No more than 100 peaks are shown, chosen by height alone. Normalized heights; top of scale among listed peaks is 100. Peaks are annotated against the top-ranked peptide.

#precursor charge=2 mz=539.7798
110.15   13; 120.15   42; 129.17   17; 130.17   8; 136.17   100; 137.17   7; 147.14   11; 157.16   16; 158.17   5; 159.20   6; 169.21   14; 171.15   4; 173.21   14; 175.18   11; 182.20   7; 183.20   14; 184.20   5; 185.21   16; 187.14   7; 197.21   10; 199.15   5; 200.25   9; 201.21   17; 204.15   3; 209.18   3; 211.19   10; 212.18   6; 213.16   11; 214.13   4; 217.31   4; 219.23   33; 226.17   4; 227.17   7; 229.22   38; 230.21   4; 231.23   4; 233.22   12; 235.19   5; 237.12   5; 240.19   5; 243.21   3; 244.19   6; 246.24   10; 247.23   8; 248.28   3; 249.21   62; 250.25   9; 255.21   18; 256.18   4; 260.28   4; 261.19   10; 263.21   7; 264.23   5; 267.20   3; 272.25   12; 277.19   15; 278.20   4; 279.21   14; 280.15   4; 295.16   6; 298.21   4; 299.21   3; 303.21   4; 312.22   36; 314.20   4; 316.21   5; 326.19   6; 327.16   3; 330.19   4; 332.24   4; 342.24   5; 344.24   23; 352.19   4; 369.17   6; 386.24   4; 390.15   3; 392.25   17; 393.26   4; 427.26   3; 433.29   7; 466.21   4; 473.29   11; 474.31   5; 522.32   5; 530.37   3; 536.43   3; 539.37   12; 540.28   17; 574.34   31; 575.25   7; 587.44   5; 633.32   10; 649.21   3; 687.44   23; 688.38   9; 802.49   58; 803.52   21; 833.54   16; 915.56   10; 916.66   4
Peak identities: 157.16 -> y1-H2O; 175.18 -> y1; 249.21 -> a2; 255.21 -> y2-NH3; 272.25 -> y2; 277.19 -> b2; 344.24 -> y6²⁺; 386.24 -> y3; 392.25 -> b3; 393.26 -> b3 iso1; 473.29 -> y4; 574.34 -> y5; 575.25 -> y5 iso1; 687.44 -> y6; 688.38 -> y6 iso1; 802.49 -> y7; 803.52 -> y7 iso1; 915.56 -> y8; 916.66 -> y8 iso1
Peptide: YLDITSNPR - confident
Monoisotopic mass: 1077.5455 Da; Precursor mass error: -0.4 ppm; Matched intensity: 31%; Backbone bonds with an ion: 8 of 8; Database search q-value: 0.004; Protein match: NADPH--cytochrome P450 reductase (LOC724870, A0A7M7H363); Position in protein: 394-402; Protein's organism: Apis mellifera; Measured neutral mass: 1077.545 Da; Cleavage: one end was not made by the enzyme

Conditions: The biological source of the sample is Apis mellifera. The sample: material: hemocytes; extract: cell-surface tryptic shaving peptides. Enzymatic digestion was performed using trypsin. Which instrument and fragmentation? Orbitrap Exploris 240 and HCD. Fragment tolerance: 0.5 m/z.